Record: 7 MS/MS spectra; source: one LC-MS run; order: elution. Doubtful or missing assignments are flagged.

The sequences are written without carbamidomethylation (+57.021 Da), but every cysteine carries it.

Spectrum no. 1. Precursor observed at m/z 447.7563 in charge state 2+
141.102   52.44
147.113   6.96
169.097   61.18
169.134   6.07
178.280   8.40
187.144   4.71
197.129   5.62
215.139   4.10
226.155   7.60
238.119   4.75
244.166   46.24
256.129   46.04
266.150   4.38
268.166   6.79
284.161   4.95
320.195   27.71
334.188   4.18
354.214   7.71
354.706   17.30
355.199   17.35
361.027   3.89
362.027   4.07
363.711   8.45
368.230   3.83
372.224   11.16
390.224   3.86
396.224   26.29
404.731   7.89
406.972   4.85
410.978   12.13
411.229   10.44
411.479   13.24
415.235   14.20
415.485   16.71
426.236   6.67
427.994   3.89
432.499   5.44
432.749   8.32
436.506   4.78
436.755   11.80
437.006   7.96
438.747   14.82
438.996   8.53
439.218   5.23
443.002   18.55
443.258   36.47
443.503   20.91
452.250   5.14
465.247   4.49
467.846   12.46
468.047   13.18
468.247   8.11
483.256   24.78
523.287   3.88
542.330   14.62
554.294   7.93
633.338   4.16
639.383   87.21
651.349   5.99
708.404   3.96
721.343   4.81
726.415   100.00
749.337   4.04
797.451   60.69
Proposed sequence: PASPVAQPK
Confidence: 99%
Mods: none | Formula: C40H67N11O12 | Backbone bonds with an ion: 8 of 8 | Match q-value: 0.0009
Matched peaks: 726.415 = y7 | 639.383 = y6 | 169.097 = b2 | 797.451 = y8 | 141.102 = a2 | 244.166 = y2 | 256.129 = b3 | 443.258 = y4 | 320.195 = y6++ | 396.224 = internal PVAQ | 355.199 = y3-NH3 | 354.706 = y7-H2O++ | 438.747 = prec-H2O++ | 542.330 = y5 | 372.224 = y3 | 363.711 = y7++ | 354.214 = y3-H2O | 226.155 = y2-H2O | 147.113 = y1 | 268.166 = internal PVA | 426.236 = y4-NH3 | 169.134 = internal PV-CO | 651.349 = b7 | 197.129 = internal PV | 452.250 = b5 | 284.161 = internal SPV | 238.119 = b3-H2O | 266.150 = internal SPV-H2O | 633.338 = b7-H2O | 708.404 = y7-H2O | 523.287 = b6 | 390.224 = y8-H2O++

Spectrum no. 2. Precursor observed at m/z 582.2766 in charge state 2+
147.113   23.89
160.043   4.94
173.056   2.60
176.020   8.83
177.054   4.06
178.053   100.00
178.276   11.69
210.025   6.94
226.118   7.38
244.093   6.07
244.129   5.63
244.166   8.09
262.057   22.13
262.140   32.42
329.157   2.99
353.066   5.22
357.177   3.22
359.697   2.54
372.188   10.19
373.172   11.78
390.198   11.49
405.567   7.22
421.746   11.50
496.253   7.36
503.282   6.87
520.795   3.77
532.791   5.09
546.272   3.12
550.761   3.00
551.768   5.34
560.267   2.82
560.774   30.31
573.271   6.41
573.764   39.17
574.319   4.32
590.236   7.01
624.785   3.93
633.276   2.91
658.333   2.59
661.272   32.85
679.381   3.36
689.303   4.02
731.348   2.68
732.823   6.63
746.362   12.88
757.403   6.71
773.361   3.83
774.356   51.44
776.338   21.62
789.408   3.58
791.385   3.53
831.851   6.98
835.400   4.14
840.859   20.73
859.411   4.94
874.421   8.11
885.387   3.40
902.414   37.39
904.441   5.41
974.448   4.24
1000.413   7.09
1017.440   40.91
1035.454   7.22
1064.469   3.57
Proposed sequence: (carb)-ERCTALQDK
Confidence: 85%
Not ruled out: other - 15%
Mods: carbamylation on the N-terminus | Formula: C45H78N16O18S | Backbone bonds with an ion: 7 of 8 | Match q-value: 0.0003
Matched peaks: 774.356 = b6 | 1017.440 = b8 | 573.764 = prec-NH3++ | 902.414 = b7 | 661.272 = b5 | 262.140 = y2 | 147.113 = y1 | 746.362 = a6 | 373.172 = y3-NH3 | 390.198 = y3 | 372.188 = y3-H2O | 874.421 = a7 | 496.253 = y8++ | 1000.413 = b8-NH3 | 590.236 = b4 | 503.282 = y4 | 573.271 = prec-H2O++ | 244.093 = internal QD | 244.129 = y2-H2O | 574.319 = y5 | 835.400 = y7 | 885.387 = b7-NH3 | 357.177 = internal LQD | 329.157 = b2 | 633.276 = a5 | 173.056 = b1

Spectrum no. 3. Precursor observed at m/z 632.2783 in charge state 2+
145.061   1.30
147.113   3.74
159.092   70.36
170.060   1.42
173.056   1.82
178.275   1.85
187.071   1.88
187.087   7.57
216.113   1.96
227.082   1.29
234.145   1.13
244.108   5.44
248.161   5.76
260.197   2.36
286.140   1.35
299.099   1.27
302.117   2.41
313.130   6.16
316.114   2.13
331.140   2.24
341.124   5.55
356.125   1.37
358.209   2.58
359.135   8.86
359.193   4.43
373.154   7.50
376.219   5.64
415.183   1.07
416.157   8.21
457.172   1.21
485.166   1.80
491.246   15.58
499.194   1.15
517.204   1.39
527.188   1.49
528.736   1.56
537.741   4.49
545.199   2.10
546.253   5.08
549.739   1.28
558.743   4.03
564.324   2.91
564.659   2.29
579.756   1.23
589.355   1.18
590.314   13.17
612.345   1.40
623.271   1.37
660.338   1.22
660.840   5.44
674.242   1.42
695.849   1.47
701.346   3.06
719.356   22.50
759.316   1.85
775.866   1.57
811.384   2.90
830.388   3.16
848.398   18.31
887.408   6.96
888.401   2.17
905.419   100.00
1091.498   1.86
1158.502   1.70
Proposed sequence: N(deam)GWGEEVDQTK
Confidence: 99%
Mods: deamidation on N1 | Formula: C53H78N14O22 | Backbone bonds with an ion: 9 of 10 | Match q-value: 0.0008
Matched peaks: 905.419 = y8 | 159.092 = imm W | 719.356 = y6 | 848.398 = y7 | 491.246 = y4 | 590.314 = y5 | 359.135 = b3 | 416.157 = b4 | 373.154 = internal WGE | 887.408 = y8-H2O | 248.161 = y2 | 376.219 = y3 | 341.124 = b3-H2O | 244.108 = internal GW | 546.253 = y9++ | 537.741 = y9-NH3++ | 359.193 = y3-NH3 | 147.113 = y1 | 830.388 = y7-H2O | 701.346 = y6-H2O | 358.209 = y3-H2O | 331.140 = a3 | 888.401 = y8-NH3 | 316.114 = internal GEE | 545.199 = b5 | 216.113 = internal GW-CO | 187.071 = internal GE | 1091.498 = y9 | 173.056 = b2 | 527.188 = b5-H2O | 674.242 = b6 | 517.204 = a5 | 623.271 = prec-H2O++ | 145.061 = a2 | 415.183 = internal GEEV

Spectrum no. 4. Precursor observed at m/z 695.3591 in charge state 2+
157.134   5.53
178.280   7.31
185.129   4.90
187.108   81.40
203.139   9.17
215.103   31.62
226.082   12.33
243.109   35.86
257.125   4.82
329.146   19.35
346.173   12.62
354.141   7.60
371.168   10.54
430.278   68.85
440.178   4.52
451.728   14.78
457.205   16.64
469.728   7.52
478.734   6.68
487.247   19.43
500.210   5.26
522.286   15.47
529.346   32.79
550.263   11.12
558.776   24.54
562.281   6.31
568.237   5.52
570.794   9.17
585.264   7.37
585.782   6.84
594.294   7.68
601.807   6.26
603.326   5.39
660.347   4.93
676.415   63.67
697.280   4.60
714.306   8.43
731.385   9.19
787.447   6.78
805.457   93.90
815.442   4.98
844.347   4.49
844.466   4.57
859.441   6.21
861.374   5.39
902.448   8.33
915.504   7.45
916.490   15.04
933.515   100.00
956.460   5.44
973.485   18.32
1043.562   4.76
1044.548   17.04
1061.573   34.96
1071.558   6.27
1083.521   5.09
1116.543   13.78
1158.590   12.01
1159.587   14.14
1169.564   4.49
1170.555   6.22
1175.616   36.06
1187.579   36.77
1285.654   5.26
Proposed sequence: DVNQQEFVRALA
Confidence: 99%
Mods: none | Formula: C60H96N18O20 | Backbone bonds with an ion: 9 of 11 | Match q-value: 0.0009
Matched peaks: 933.515 = y8 | 805.457 = y7 | 187.108 = a2 | 430.278 = y4 | 676.415 = y6 | 1187.579 = b10 | 1175.616 = y10 | 243.109 = internal NQ | 1061.573 = y9 | 529.346 = y5 | 215.103 = b2 | 558.776 = b9++ | 329.146 = b3 | 1044.548 = y9-NH3 | 457.205 = b4 | 522.286 = y9-H2O++ | 916.490 = y8-NH3 | 1159.587 = a10 | 1116.543 = b9 | 1158.590 = y10-NH3 | 550.263 = b9-NH3++ | 371.168 = internal NQQ | 203.139 = y2 | 714.306 = b6 | 594.294 = b10++ | 915.504 = y8-H2O | 585.264 = b5 | 585.782 = b10-NH3++ | 787.447 = y7-H2O | 1170.555 = b10-NH3 | 568.237 = b5-NH3 | 861.374 = b7 | 500.210 = internal NQQE | 185.129 = y2-H2O | 257.125 = internal QQ | 1043.562 = y9-H2O | 697.280 = b6-NH3 | 440.178 = b4-NH3 | 1169.564 = b10-H2O | 844.347 = b7-NH3

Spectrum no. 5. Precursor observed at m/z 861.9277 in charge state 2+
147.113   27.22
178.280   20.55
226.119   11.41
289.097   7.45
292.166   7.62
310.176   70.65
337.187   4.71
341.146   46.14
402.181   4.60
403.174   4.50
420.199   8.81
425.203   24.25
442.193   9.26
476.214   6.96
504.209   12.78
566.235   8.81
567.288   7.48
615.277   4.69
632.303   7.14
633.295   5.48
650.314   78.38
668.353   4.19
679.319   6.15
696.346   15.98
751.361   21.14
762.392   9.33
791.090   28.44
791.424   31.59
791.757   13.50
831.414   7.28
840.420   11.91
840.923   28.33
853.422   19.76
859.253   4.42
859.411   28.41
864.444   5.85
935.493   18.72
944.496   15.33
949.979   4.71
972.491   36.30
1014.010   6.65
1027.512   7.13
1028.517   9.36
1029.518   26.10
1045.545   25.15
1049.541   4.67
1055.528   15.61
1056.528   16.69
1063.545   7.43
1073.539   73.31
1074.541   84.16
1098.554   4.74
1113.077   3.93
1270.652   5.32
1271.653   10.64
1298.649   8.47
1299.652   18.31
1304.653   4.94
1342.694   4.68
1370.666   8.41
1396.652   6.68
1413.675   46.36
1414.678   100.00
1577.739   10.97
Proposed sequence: (carb)-GYRYLYLTPQDYK
Confidence: 85%
Not ruled out: other - 15%
Mods: carbamylation on the N-terminus | Formula: C81H115N19O23 | Backbone bonds with an ion: 8 of 12 | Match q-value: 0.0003
Matched peaks: 1074.541 = b8 iso1 | 650.314 = y5 | 1073.539 = b8 | 310.176 = y2 | 1413.675 = b11 | 341.146 = internal PQD | 972.491 = b7 | 859.411 = b6 | 147.113 = y1 | 1045.545 = a8 | 425.203 = y3 | 751.361 = y6 | 853.422 = prec-NH3++ | 1056.528 = b8-H2O iso1 | 696.346 = b5 | 1055.528 = b8-H2O | 944.496 = a7 | 504.209 = internal PQDY | 226.119 = internal PQ | 442.193 = internal TPQD | 566.235 = b4-NH3 | 420.199 = b3 | 1298.649 = b10 | 292.166 = y2-H2O | 831.414 = a6 | 632.303 = y5-H2O | 1027.512 = y8 | 1396.652 = b11-NH3 | 679.319 = b5-NH3 | 864.444 = y7 | 1270.652 = a10 | 403.174 = b3-NH3 | 668.353 = a5

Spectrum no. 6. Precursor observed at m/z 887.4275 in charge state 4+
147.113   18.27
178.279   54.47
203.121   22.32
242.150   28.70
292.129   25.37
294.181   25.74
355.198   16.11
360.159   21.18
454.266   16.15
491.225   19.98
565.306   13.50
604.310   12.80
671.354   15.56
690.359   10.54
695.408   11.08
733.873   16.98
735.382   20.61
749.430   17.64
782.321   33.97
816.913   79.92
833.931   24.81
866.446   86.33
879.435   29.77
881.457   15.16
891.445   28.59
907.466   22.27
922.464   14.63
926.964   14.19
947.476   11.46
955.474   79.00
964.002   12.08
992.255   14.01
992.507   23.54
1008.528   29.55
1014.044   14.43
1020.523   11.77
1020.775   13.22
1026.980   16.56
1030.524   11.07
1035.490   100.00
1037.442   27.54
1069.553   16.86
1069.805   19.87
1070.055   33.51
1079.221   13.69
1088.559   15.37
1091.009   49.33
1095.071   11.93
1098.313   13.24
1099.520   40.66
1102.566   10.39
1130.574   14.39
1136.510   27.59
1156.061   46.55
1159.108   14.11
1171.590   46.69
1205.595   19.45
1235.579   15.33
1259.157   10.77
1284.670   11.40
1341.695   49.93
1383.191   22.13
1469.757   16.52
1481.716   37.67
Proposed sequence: VMEMYQPSAVVLQCGADSLSGDRLGCFNLTVK picked at isotope +1
Confidence: 90%
Mods: only the fixed ones | Formula: C151H245N41O49S4 | Backbone bonds with an ion: 15 of 31 | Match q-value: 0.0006
Matched peaks: 1035.490 = y19++ | 955.474 = y18++ | 1091.009 = y20-NH3++ | 1156.061 = y21++ | 1099.520 = y20++ | 782.321 = b6 | 891.445 = y16++ | 1136.510 = b10 | 1037.442 = b9 | 833.931 = y15++ | 203.121 = a2 | 360.159 = b3 | 1205.595 = y22++ | 147.113 = y1 | 733.873 = y13++ | 1026.980 = y19-NH3++ | 454.266 = internal PSAVV | 355.198 = internal PSAV | 1235.579 = b11 | 881.457 = y7 | 926.964 = y17++ | 690.359 = y12++

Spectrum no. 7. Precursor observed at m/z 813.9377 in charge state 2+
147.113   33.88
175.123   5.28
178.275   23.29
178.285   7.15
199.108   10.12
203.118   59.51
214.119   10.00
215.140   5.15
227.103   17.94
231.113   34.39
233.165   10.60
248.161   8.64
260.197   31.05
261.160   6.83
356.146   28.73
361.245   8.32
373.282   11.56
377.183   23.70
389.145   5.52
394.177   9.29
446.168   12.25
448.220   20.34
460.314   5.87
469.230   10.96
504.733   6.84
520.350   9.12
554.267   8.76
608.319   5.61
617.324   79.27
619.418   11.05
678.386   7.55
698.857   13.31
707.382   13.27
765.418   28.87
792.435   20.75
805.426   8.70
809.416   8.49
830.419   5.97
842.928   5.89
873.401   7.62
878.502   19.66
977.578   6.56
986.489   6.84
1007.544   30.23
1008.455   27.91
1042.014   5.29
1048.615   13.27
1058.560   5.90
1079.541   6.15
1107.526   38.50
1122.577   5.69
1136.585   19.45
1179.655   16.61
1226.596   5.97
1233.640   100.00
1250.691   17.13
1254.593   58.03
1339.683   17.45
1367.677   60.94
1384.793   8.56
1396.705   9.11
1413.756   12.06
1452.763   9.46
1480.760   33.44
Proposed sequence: (carb)-GIYAMASRDVFLLK
Confidence: 80%
Not ruled out: other - 20%
Matched peaks: 1367.677 = b12 | 1254.593 = b11 | 1107.526 = b10 | 147.113 = y1 | 1480.760 = b13 | 260.197 = y2 | 1008.455 = b9 | 377.183 = b3 | 448.220 = b4 | 1339.683 = a12 | 1250.691 = y11 | 1179.655 = y10 | 707.382 = y12++ | 1048.615 = y9 | 1413.756 = y12 | 373.282 = y3 | 619.418 = y5 | 233.165 = internal FL-CO | 214.119 = b2 | 1452.763 = a13 | 520.350 = y4 | 554.267 = b10++ | 805.426 = prec-NH3++ | 504.733 = b9++ | 261.160 = internal FL | 977.578 = y8 | 1226.596 = a11

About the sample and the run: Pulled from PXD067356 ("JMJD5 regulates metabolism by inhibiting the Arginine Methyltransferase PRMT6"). The study covers Homo sapiens and Mus musculus. The study asks how the dioxygenase JMJD5 acts on its targets and identifies arginine hydroxylation of ISY1, which then inhibits PRMT6. These runs analyse ISY1 in the presence of wild-type or catalytically dead JMJD5, in triplicate, presumably to detect the JMJD5-dependent hydroxylation. Experimental condition: genotype: JMJD5 catalytically dead mutant. Digestion protease: trypsin. Instrument: Orbitrap Fusion Lumos; fragmentation: HCD.